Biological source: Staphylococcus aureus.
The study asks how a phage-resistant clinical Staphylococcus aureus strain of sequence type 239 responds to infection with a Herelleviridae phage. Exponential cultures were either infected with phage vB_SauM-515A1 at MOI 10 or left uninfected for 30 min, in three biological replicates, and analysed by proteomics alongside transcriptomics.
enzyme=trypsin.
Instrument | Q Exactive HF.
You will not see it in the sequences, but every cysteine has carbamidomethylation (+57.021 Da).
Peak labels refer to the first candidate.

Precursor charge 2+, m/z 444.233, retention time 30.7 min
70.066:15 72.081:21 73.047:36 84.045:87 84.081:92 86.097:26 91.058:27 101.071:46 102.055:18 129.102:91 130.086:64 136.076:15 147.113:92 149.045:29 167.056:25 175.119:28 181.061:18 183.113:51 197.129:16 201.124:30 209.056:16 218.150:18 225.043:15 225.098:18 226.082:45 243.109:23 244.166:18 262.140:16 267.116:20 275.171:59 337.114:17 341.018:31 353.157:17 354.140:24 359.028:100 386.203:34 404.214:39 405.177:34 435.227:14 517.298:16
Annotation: y1 +K = 147.113 | y2 +A = 218.150 | y3 +G = 275.171 | y4 +E = 404.214 | y5 +I = 517.298 | b2 +QN = 243.109 | y1-18 = 129.102 | y1-17 = 130.086 | y2-17 = 201.124 | y4-18 = 386.203 | b2-18 = 225.098 | b2-17 = 226.082 | b3-18 = 353.157 | b3-17 = 354.140 | a1 = 101.071 | prec-18^2+ = 435.227 | imm E-18 = 84.045 | imm K-17 = 84.081 | imm L/I = 86.097 | imm E = 102.055
Likeliest peptide: QNQIEGAK
Estimated probability: 99%
Runners-up: none found
Mods: none
Monoisotopic mass: 886.4508 Da
Backbone bonds with an ion: 6 of 7
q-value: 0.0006
Species: Staphylococcus aureus
Observed mass: 886.451 Da